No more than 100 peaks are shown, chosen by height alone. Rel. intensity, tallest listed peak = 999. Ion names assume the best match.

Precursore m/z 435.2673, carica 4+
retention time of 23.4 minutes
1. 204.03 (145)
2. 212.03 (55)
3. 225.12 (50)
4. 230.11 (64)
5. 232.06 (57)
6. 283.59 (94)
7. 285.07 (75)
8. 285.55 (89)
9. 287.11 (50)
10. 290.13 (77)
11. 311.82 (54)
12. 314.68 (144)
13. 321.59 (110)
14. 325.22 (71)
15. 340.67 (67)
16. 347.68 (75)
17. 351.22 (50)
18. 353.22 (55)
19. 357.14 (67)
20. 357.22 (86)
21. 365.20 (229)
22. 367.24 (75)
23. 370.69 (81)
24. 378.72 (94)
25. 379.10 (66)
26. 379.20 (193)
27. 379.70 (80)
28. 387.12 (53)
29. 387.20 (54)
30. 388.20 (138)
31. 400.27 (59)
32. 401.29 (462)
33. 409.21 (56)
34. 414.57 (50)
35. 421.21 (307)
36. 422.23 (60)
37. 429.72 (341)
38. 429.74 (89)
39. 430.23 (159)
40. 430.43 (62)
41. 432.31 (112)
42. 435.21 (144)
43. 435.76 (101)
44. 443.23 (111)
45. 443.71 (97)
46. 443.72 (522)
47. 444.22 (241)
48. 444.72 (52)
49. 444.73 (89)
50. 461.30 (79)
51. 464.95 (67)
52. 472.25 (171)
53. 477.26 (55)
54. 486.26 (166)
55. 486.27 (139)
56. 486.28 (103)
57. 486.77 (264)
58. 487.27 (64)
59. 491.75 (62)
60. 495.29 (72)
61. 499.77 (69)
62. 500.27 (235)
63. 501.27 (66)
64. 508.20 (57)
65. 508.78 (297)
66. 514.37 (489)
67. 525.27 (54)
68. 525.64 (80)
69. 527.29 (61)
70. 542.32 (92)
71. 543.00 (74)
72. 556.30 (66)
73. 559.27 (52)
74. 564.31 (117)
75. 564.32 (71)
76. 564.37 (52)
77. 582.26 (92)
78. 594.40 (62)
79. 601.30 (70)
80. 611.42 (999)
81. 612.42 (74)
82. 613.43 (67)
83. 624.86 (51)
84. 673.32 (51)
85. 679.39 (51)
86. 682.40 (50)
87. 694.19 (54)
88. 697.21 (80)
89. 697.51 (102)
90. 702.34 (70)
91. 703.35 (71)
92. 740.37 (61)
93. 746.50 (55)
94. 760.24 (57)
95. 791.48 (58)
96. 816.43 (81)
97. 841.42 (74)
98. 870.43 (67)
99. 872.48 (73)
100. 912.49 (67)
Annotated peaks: y3 +RLL 401.29; y4 +I 514.37; y5 +P 611.42; b3 +RTV 357.22; b4 +D 472.25; b5²⁺ +R 314.68; b6²⁺ +E 379.20; b7²⁺ +E 443.72; b8²⁺ +L 500.27; b9²⁺ +K 564.31; b6-NH3 740.37; b6-NH3²⁺ 370.69; b8-NH3²⁺ 491.75; b6²⁺+i 379.70; b7²⁺+i 444.22; y5+i 612.42
Match: RTVDREELKPIRLL, 0.90
Theoretical neutral mass: 1737.0261 Da
Intensity explained: 35%
Source protein: Carnitine O-palmitoyltransferase 1, liver isoform (Cpt1a, P97742)
Protein positions: 284-297
Measured neutral mass: 1737.040 Da
Residues whose order the peaks leave open: R1-V3, R12-L14

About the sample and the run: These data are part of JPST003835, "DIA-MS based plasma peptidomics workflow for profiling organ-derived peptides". The sample was obtained from Mus musculus. Proteolytic digestion was not part of the sample preparation. Spectrometer: timsTOF HT.